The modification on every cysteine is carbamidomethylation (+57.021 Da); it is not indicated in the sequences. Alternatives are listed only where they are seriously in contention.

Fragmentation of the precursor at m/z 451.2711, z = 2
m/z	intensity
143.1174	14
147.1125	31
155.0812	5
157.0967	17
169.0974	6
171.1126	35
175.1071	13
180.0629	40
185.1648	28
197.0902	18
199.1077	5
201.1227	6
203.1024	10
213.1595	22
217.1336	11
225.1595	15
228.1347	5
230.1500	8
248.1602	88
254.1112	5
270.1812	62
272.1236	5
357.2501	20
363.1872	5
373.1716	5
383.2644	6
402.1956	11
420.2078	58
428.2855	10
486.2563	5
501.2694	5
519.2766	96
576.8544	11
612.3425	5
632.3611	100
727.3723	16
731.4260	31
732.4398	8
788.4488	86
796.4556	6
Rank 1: LGVLVGDTK 99%
Chemical formula: C40H72N10O13 | Theoretical neutral mass: 900.5280 Da | Share of listed intensity explained: 77% | Bond coverage: 8 of 8
Assigned peaks: 147.11 [y1]; 248.16 [y2]; 363.19 [y3]; 420.21 [y4]; 519.28 [y5]; 632.36 [y6]; 731.43 [y7]; 788.45 [y8]; 171.11 [b2]; 270.18 [b3]; 383.26 [b4]; 230.15 [y2-18]; 402.20 [y4-18]; 501.27 [y5-18]; 143.12 [a2]; 157.10 [int GV]; 185.16 [int VL-28]; 213.16 [int VL]; 272.12 [int VGD]; 373.17 [int VGDT]

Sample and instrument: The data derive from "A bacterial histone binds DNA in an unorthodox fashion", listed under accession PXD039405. Sample details: organism: Bdellovibrio bacteriovorus; material: cells; extract: whole cell extract; method: Q Exactive, HCD, 120 min gradient. Protease for the digest: trypsin. Precursor fragmentation: HCD.